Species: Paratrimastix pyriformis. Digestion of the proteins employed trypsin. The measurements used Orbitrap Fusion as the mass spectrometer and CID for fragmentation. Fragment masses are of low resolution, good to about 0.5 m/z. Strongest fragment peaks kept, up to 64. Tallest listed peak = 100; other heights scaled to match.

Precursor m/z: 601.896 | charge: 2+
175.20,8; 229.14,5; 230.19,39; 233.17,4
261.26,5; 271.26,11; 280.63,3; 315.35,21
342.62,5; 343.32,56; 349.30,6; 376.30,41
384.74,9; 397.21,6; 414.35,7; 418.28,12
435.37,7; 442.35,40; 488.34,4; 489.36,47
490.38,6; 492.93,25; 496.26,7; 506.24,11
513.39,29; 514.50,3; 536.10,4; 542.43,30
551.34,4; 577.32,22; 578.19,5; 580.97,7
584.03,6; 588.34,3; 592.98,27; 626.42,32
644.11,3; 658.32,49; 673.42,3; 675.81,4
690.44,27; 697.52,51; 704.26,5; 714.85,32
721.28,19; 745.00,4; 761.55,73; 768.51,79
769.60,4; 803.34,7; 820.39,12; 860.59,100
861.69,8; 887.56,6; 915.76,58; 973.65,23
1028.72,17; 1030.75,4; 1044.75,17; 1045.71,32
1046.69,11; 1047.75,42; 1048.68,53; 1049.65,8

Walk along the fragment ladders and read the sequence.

The precursor m/z of 601.896 at charge 2+ translates to a neutral mass of 1201.777 Da.

y series, C-terminal end first, starting from the mass of water plus a proton (19.018):
y1 175.20: +156.18 = R
y3 435.37: +260.17 = a mass that would fit E + M, or F + L/I, or L/I + M(+15.99), or P + Y
y4 506.24: +70.87 = A
y5 577.32: +71.08 = A
y6 690.44: +113.12 = L/I
y7 761.55: +71.11 = A
y8 860.59: +99.04 = V
Last y ion to whole peptide (MH+): 342.19 = L/I with the terminal +229.16

b series, reading in from the N-terminus, initial value a proton (1.007):
b1 343.32: +342.31 = L/I with the terminal +229.16
b2 442.35: +99.03 = V
b3 513.39: +71.04 = A
b4 626.42: +113.03 = L/I
b5 697.52: +71.10 = A
b6 768.51: +70.99 = A
b8 1028.72: +260.21 = a mass that would fit E + M, or F + L/I, or L/I + M(+15.99), or P + Y
From the last b ion to the whole peptide (MH+, less water): 156.05 = R

That gives (tmt)-LVALAA(260.21 Da)R; these steps do not settle the rest. Each L may be isoleucine.

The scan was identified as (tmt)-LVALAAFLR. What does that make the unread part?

FL accounts for the 260.21 gap (calc. 260.152).
The peptide's calculated mass is 1201.775 Da.

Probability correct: 0.99
Matched peaks:
860.59	y8
768.51	b6
761.55	y7
343.32	b1
697.52	b5
442.35	b2
626.42	b4
513.39	b3
592.98	precursor-H2O^2
690.44	y6
577.32	y5
315.35	a1
1028.72	b8
418.28	y3-NH3
271.26	y2-NH3
506.24	y4
861.69	y8 isotope
175.20	y1
435.37	y3
414.35	a2
578.19	y5 isotope
769.60	b6 isotope
488.34	y4-H2O
514.50	b3 isotope
673.42	y6-NH3